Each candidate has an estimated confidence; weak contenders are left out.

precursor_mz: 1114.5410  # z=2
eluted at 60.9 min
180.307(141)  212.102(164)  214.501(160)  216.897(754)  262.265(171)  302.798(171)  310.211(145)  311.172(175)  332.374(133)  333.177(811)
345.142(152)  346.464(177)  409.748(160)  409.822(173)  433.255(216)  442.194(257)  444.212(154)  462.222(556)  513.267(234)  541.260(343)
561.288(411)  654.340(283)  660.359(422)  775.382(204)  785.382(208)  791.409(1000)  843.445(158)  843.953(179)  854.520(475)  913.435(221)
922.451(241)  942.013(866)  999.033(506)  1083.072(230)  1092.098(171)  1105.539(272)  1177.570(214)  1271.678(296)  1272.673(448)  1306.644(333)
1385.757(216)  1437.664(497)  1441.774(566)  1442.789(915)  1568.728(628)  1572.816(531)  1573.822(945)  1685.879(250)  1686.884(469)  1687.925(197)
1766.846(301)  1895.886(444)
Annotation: 333.177 y3, 462.222 y4, 561.288 y5, 660.359 y6, 775.382 y7, 922.451 y8, 1437.664 y13, 433.255 b3, 791.409 b7, 1177.570 b11, 1306.644 b12, 1568.728 b14, 1766.846 b16, 1895.886 b17, 444.212 y4-H2O, 1105.539 prec-H2O++
Proposed peptide: YLRSVGDGETVEFDVVEGEK - 90%
PTMs: none
Chemical formula: C97H150N24O36
Calculated monoisotopic mass: 2227.0645 Da
Error: +1.3 ppm
Matched intensity: 37%
Bonds covered: 9 of 19

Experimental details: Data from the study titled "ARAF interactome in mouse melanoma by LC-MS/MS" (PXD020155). The sample derives from Mus musculus. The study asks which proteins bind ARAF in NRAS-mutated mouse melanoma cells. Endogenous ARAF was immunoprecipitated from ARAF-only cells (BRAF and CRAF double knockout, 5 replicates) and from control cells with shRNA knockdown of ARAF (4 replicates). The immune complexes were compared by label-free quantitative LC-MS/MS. Conditions of this sample: strain: NRAS-mutated mouse melanoma cells; material: cultured melanoma cells; medium: HAM F-12 with 10% fetal bovine serum; extract: anti-ARAF immunoprecipitation, on-bead tryptic digest. The enzyme used for digestion was trypsin. Instrument and fragmentation method: Q Exactive HF-X, HCD.